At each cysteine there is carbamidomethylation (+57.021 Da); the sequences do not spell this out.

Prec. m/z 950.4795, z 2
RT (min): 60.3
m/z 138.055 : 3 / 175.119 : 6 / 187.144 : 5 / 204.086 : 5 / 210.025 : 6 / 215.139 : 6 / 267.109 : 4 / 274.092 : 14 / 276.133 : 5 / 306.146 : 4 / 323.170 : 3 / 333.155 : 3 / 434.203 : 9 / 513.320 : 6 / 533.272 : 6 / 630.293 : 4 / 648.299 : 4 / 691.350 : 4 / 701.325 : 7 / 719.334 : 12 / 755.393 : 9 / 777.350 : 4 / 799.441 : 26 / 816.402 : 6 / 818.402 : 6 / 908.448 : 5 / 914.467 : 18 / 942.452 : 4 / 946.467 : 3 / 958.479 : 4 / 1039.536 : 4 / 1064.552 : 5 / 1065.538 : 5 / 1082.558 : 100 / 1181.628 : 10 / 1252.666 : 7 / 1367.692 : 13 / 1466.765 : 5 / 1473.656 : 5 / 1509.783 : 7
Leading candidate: TGFQVDAVPAN(deam)GQTPIQR, 0.99
Molecular formula: C82H130N24O28
Precursor mass error: -2.2 ppm
Matched intensity: 73%
Bonds covered: 10 of 17
Species: Homo sapiens
Order not fixed by the main ion series: T1-F3, P9-A10, G12-T14, P15-Q17
Ion assignments:
  175.119 y1
  276.133 internal FQ
  306.146 b3
  333.155 internal GFQ
  434.203 b4
  513.320 y4
  533.272 b5
  630.293 b6-H2O
  648.299 b6
  701.325 b7-H2O
  719.334 b7
  799.441 y7
  818.402 b8
  914.467 y8
  1064.552 y10-H2O
  1065.538 y10-NH3
  1082.558 y10
  1181.628 y11
  1252.666 y12
  1367.692 y13
  1466.765 y14

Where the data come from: Sample organism: Homo sapiens. Sample conditions: material: lung tissue; clinical group: adjacent non-malignant lung tissue; method: nanoLC-MS/MS, Q Exactive Plus, data-dependent, label-free. Fragmentation by HCD.